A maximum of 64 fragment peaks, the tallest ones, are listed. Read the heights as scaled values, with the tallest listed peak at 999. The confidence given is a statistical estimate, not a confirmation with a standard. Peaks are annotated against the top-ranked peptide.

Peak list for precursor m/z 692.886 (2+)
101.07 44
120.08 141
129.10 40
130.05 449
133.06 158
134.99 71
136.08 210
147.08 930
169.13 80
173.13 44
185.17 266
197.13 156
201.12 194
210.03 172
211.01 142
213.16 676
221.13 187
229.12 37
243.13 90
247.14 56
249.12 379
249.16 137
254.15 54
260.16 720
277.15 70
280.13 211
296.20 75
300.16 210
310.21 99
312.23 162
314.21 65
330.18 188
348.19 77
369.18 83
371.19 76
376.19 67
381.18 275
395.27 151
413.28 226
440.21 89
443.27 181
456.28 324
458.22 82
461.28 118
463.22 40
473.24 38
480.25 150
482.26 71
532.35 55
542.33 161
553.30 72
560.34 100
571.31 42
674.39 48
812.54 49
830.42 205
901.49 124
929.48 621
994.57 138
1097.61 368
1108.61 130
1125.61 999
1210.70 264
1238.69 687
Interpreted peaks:
| m/z | ion |
|---|---|
| 147.08 | y1 |
| 260.16 | y2 |
| 456.28 | y4 |
| 994.57 | y9 |
| 1108.61 | y10 |
| 277.15 | b2 |
| 830.42 | b7 |
| 929.48 | b8 |
| 1125.61 | b10 |
| 1238.69 | b11 |
| 130.05 | y1-NH3 |
| 243.13 | y2-NH3 |
| 249.16 | a2 |
| 901.49 | a8 |
| 1097.61 | a10 |
| 1210.70 | a11 |
| 169.13 | int(VP-CO) |
| 185.17 | int(VL-CO) |
| 197.13 | int(VP) |
| 201.12 | int(EV-CO) |
| 213.16 | int(VL) |
| 229.12 | int(EV) |
| 296.20 | int(VPV) |
| 310.21 | int(PVL) |
| 101.07 | immonium Q |
| 136.08 | immonium Y |
Matches:
* YLNPRGEVPVLQ [99%]
Backbone bonds with an ion: 6 of 11
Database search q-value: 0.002
Measured neutral mass: 1383.757 Da
Stretches of unproven order: Y1-L2, P4-E7, P9-V10

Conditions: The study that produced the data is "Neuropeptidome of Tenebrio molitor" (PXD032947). The sample was sourced from Tenebrio molitor. CNS tissue extracts, partly reduced, carbamidomethylated and digested with Lys-C and trypsin; desalted on SDB-RPS StageTips; nanoLC on in-house 50 cm C18 column (formic acid/acetonitrile gradient) coupled to Q Exactive Plus. Protease treatment was omitted before the peptides were measured.